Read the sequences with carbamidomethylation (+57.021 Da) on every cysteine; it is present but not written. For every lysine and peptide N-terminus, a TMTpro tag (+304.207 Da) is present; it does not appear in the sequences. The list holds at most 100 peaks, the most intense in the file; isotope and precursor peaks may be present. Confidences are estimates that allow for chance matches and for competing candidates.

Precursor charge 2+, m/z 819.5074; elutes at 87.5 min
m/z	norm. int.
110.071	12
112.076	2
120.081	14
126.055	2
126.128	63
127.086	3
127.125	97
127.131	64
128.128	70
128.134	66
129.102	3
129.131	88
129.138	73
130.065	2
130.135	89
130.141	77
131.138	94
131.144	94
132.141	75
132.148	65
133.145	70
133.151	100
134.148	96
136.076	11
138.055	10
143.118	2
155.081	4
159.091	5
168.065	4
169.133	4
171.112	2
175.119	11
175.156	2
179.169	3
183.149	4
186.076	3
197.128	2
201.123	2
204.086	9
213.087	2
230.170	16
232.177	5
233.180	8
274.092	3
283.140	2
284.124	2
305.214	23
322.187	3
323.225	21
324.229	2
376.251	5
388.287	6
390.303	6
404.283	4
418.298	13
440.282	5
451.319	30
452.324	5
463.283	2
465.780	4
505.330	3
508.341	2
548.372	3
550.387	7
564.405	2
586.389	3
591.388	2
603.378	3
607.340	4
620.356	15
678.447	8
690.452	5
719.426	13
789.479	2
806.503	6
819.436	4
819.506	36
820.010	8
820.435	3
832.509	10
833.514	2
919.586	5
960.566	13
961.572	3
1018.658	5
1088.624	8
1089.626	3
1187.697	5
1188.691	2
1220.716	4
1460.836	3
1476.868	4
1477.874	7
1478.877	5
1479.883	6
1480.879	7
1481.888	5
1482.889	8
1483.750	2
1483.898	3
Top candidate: LSN[+0.9840]VLQQVK (confidence 99%)
Matched intensity: 84%
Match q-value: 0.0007
From protein: Apolipoprotein B-100 (APOB, P04114)
Species: Homo sapiens
Marked peaks: tag reporter at 126.128, tag reporter at 127.125, tag reporter at 127.131, tag reporter at 128.128, tag reporter at 128.134, tag reporter at 129.131, tag reporter at 129.138, tag reporter at 130.135, tag reporter at 130.141, tag reporter at 131.138, tag reporter at 131.144, tag reporter at 132.141, tag reporter at 132.148, tag reporter at 133.145, tag reporter at 133.151, tag reporter at 134.148, cleaved tag at 305.214, a1 at 390.303, b1 at 418.298, y1 at 451.319, y1 isotope at 452.324, b2 at 505.330, y2 at 550.387, b3 at 620.356, y3 at 678.447, b4 at 719.426, y4-NH3 at 789.479, y4 at 806.503, p++ at 819.506, p++ isotope at 820.010, b5 at 832.509, b5 isotope at 833.514, y5 at 919.586, b6 at 960.566, b6 isotope at 961.572, y6 at 1018.658, b7 at 1088.624, b7 isotope at 1089.626, b8 at 1187.697, b8 isotope at 1188.691, y8 at 1220.716

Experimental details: The sample analysed here came from Homo sapiens. The protease used was trypsin. Spectra were recorded on Orbitrap Exploris 480 using HCD fragmentation.